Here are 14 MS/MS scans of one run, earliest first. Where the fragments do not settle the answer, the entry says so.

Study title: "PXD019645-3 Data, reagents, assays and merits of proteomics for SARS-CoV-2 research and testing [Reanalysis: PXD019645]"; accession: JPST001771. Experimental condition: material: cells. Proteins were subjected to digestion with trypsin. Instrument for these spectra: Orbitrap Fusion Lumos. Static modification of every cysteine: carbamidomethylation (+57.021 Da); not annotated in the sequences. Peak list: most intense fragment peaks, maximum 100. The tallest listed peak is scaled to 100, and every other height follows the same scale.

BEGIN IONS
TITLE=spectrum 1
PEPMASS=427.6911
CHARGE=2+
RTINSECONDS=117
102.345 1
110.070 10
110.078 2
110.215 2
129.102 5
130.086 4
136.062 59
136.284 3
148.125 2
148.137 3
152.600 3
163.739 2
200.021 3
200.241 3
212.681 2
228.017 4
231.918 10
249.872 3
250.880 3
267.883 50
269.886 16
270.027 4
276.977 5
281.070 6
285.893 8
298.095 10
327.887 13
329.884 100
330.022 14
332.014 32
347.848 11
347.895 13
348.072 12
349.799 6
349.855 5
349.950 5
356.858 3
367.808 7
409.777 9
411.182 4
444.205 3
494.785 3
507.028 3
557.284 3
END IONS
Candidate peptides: no peptide assigned

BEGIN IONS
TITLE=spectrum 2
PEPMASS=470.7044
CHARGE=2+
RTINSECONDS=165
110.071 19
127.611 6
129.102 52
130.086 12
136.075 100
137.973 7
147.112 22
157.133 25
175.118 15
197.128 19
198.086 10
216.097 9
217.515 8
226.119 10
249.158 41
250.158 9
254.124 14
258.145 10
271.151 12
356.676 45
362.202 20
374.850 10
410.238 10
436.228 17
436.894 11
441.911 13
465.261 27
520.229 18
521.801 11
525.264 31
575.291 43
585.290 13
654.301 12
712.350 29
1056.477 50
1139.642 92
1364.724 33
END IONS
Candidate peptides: unknown

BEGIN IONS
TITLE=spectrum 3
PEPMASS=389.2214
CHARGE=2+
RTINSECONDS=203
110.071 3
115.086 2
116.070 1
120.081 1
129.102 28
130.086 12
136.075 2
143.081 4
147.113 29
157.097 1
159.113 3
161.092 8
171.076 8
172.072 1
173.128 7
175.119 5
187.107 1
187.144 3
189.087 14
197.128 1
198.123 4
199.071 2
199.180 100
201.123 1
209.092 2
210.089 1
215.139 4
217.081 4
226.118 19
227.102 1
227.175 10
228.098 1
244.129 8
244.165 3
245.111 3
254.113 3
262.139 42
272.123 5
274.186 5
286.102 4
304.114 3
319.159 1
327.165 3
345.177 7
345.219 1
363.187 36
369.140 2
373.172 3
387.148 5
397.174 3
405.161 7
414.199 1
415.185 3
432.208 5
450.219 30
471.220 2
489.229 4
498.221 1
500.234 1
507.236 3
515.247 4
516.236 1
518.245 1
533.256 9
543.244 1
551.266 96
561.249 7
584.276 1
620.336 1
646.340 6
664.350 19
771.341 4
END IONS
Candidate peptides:
  LLTSESK - 45%
  LITSESK - 45%
  anything else - 10%
Assigned peaks for the first candidate:
- y1+, 147.113
- y3+, 363.187
- y4+, 450.219
- y5+, 551.266
- y6+, 664.350
- b2+, 227.175
- y1-H2O+, 129.102
- y1-NH3+, 130.086
- y3-H2O+, 345.177
- y4-H2O+, 432.208
- y5-H2O+, 533.256
- y6-H2O+, 646.340
- a2+, 199.180
- internal TS-CO, 161.092
- internal TS-H2O, 171.076
- internal LT-CO, 187.144
- internal TS, 189.087
- internal LT-H2O, 197.128
- internal SE-H2O, 199.071
- internal LT, 215.139
- internal SE, 217.081
- internal SES-H2O, 286.102
- internal SES, 304.114
- internal TSES, 405.161

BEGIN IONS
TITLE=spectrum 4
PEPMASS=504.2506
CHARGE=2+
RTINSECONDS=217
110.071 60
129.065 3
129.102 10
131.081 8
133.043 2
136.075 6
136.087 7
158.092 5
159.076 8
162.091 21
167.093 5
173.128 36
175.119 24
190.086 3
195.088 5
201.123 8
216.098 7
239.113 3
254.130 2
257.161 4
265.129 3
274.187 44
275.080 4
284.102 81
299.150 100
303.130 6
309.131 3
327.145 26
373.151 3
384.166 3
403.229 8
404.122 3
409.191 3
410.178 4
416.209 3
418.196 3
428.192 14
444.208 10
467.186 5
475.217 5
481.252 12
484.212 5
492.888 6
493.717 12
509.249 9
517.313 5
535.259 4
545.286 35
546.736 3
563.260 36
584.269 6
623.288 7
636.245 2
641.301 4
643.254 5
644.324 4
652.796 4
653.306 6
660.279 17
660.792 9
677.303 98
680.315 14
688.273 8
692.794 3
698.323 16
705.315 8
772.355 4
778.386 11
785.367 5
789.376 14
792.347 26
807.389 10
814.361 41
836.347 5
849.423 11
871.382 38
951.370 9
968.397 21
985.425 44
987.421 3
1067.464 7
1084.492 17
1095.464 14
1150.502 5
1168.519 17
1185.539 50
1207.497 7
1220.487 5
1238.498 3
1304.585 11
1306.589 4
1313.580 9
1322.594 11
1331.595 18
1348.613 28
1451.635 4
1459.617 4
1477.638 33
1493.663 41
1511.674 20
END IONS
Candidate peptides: not identified

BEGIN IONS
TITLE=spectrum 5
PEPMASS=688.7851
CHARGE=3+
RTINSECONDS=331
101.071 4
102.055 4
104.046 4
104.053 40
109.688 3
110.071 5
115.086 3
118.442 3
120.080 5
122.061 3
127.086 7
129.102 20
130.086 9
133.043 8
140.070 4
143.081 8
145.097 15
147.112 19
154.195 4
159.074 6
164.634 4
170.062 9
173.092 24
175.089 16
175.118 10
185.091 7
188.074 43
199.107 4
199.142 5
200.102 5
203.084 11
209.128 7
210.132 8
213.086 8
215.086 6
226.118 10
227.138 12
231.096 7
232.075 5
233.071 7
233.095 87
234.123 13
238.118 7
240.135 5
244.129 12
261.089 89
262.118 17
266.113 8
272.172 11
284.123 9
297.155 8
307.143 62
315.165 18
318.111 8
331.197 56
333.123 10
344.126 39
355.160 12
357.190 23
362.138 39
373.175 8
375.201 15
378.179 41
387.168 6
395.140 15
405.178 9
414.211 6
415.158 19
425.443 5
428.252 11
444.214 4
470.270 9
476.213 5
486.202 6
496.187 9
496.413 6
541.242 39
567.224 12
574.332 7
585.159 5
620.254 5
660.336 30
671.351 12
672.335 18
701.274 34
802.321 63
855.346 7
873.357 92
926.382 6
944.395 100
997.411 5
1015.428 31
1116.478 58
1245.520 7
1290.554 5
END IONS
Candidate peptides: no confident match

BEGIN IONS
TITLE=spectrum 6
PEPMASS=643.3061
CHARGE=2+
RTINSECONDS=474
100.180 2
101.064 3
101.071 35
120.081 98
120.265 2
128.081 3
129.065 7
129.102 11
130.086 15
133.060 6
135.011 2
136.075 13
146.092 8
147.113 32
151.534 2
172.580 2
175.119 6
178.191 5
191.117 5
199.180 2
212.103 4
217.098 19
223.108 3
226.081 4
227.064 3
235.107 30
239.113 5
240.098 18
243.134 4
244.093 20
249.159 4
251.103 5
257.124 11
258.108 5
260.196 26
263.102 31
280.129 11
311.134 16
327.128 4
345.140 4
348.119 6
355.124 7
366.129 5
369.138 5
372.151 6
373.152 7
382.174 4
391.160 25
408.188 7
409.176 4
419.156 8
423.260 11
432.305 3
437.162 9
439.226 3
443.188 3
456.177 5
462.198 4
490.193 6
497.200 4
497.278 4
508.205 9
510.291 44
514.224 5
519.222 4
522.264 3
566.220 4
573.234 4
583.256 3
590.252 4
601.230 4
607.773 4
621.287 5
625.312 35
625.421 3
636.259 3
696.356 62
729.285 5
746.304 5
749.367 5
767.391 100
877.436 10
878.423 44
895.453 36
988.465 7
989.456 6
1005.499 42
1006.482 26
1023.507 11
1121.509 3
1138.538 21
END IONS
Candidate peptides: unidentified

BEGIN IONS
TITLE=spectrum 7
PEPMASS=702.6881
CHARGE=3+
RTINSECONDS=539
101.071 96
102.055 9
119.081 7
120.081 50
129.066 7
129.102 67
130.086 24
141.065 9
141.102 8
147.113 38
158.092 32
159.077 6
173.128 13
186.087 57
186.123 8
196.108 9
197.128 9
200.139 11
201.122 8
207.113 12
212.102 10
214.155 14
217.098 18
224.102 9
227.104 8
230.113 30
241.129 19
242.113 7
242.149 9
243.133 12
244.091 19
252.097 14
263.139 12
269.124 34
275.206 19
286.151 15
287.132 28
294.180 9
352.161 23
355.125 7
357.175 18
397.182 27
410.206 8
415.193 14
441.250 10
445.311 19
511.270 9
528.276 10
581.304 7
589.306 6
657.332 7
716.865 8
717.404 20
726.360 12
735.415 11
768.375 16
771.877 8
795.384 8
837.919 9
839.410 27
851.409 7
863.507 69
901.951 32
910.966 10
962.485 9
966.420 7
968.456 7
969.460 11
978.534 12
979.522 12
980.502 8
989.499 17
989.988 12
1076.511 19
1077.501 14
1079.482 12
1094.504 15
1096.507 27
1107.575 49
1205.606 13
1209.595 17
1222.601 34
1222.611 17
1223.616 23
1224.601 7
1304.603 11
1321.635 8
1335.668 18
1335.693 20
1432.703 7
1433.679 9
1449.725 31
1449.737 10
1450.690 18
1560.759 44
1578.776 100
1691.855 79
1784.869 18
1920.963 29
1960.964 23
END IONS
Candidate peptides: no confident match

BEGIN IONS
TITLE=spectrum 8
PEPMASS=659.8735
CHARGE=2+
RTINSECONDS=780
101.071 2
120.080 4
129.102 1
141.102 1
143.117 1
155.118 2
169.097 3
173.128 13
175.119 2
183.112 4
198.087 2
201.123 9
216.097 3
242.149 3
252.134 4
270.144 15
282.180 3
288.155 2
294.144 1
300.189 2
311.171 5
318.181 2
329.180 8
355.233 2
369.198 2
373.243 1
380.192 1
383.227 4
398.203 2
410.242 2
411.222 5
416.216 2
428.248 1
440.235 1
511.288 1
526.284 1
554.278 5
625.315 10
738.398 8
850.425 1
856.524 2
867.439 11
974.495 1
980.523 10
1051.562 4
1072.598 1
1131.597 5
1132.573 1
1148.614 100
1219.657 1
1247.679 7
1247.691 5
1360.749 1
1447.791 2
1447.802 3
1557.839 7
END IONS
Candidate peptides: unidentified

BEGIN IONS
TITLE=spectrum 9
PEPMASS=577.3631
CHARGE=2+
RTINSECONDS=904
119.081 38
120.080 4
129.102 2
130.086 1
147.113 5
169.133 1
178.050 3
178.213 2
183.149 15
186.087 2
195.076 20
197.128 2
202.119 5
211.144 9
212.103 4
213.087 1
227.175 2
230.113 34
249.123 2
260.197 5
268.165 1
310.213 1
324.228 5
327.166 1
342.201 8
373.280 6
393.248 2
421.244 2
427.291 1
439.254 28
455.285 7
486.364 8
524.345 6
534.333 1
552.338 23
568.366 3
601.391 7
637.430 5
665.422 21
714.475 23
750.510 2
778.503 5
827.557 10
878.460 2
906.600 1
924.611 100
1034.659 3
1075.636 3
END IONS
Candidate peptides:
  TQPILDILLK - 98%
Monoisotopic mass: 1152.7118 Da
Bond coverage: 8 of 9
Assigned peaks:
- y1+, 147.113
- y2+, 260.197
- y3+, 373.280
- y4+, 486.364
- y5+, 601.391
- y6+, 714.475
- y7+, 827.557
- y8+, 924.611
- b2+, 230.113
- b3+, 327.166
- y1-H2O+, 129.102
- y1-NH3+, 130.086
- y8-H2O+, 906.600
- y9-H2O+, 1034.659
- b2-H2O+, 212.103
- b2-NH3+, 213.087
- a2+, 202.119
- internal PI-CO, 183.149
- internal PI, 211.144
- internal IL, 227.175
- internal PIL, 324.228
- internal ILD, 342.201
- internal PILD, 439.254
- internal ILDI, 455.285
- internal PILDI, 552.338
- internal PILDIL, 665.422

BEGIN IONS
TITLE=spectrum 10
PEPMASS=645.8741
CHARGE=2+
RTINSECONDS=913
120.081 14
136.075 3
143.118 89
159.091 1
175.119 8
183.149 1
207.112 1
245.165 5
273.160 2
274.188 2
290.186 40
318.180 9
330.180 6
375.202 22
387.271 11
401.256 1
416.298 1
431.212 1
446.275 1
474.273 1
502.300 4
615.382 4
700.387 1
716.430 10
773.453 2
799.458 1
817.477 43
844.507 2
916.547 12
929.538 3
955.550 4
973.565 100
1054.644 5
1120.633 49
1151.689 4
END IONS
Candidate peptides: unidentified

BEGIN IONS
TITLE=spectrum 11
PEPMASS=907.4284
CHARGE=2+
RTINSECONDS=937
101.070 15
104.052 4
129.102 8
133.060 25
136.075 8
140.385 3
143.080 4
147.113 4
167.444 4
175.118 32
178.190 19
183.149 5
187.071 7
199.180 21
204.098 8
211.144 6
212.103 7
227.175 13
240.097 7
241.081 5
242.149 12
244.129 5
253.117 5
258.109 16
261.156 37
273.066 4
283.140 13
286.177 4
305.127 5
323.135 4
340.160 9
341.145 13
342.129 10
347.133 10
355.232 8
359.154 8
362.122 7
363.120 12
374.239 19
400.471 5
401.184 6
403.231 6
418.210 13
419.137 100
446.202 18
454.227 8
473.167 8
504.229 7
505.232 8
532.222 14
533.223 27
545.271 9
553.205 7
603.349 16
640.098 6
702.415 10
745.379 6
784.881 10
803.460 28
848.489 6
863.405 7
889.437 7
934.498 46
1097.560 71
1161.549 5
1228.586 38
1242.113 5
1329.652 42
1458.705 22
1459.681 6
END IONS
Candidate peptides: not identified

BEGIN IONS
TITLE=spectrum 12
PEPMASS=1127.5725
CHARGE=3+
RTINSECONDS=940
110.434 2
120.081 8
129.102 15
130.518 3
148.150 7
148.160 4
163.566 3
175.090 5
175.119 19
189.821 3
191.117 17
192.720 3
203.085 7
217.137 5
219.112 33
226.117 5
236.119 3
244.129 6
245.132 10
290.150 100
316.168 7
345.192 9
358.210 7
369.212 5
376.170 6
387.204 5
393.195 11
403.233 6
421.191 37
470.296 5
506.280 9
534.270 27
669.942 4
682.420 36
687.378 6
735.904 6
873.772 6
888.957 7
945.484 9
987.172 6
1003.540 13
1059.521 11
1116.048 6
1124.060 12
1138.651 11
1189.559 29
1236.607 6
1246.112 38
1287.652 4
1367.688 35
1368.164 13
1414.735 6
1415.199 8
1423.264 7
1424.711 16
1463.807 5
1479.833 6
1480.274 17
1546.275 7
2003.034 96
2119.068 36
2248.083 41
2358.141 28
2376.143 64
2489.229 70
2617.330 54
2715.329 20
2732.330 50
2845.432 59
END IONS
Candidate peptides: unassigned

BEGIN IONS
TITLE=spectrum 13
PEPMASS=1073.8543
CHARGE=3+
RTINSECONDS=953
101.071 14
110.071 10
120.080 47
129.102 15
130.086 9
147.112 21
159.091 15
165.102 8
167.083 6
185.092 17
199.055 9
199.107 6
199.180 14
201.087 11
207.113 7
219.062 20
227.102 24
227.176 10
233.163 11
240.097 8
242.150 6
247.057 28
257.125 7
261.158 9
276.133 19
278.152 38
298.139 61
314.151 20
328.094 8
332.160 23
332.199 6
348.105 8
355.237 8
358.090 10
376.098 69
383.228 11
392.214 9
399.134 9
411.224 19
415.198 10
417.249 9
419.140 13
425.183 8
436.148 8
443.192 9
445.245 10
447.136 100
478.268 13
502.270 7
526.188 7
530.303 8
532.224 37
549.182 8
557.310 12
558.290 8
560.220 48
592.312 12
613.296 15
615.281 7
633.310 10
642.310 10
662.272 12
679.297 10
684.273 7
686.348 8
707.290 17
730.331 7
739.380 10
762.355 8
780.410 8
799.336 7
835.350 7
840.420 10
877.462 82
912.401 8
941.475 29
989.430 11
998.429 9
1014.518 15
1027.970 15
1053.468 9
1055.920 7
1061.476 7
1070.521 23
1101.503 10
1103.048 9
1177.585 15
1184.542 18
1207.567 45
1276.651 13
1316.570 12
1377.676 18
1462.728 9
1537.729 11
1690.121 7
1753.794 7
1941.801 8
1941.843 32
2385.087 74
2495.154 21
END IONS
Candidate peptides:
  LLQQDNGMDWLNDTLWVYHPSTSLSSAK - 90%
Monoisotopic mass: 3218.5343 Da
Bond coverage: 11 of 27
Assigned peaks:
- y1+, 147.112
- y4+, 392.214
- y8+, 780.410
- y9+, 877.462
- y10+, 1014.518
- y11+, 1177.585
- y12+, 1276.651
- y13+, 1462.728
- y19++, 1103.048
- b2+, 227.176
- b3+, 355.237
- y1-H2O+, 129.102
- y1-NH3+, 130.086
- b9-NH3+, 998.429
- a2+, 199.180
- imm. Q, 101.071
- imm. H, 110.071
- imm. W, 159.091

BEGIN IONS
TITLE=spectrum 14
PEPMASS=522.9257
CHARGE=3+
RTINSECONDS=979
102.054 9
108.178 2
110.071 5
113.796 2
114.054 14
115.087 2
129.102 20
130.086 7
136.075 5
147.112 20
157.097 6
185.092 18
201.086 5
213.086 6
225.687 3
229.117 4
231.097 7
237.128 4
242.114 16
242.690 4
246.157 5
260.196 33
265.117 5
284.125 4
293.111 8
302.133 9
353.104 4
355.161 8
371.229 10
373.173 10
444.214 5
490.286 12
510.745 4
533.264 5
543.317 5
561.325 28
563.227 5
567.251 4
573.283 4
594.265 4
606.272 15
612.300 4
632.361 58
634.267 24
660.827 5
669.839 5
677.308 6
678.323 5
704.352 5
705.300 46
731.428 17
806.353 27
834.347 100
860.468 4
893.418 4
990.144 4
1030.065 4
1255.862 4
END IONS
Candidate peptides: no reliable match